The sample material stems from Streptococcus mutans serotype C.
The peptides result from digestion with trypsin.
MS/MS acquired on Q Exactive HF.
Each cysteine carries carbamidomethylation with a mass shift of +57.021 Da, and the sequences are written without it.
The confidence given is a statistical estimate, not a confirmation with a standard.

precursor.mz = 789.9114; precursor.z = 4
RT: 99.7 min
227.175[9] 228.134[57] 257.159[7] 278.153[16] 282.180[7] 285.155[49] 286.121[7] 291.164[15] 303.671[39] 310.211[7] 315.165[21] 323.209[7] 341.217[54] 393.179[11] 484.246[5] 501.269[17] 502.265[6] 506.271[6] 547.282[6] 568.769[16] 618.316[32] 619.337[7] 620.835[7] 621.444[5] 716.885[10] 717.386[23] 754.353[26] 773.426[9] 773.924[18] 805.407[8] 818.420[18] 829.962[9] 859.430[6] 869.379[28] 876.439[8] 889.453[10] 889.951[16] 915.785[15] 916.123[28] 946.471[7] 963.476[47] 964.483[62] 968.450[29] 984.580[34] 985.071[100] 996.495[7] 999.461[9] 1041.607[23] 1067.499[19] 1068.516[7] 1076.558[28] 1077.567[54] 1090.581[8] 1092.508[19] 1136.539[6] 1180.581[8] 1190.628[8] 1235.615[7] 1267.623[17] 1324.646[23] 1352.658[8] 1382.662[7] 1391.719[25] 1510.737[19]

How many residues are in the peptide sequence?
Residues: 29.

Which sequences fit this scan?
NLIAPPNFITEEAHVKDSLVVDGCFVSGK, 90%

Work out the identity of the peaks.
- b(2), 228.13
- int IAP, 282.18
- y(3), 291.16
- b(3)-H2O, 323.21
- b(3), 341.22
- y(7), 754.35
- y(15)(2+), 805.41
- y(8), 869.38
- y(25)(3+), 915.79
- y(25)(3+) M+1, 916.12
- y(9), 968.45
- y(10), 1067.50
- y(21)-H2O(2+), 1136.54
- y(11), 1180.58
- y(12), 1267.62
- y(24)(2+), 1324.65
- y(13), 1382.66
- y(14), 1510.74
Further peaks fit a co-eluting peptide: SVSNLISQELLDMK, charge 2, m/z 788.91; its peaks: y(2) 278.15, y(3) 393.18, y(7) 876.44, y(8) 963.48, y(9) 1076.56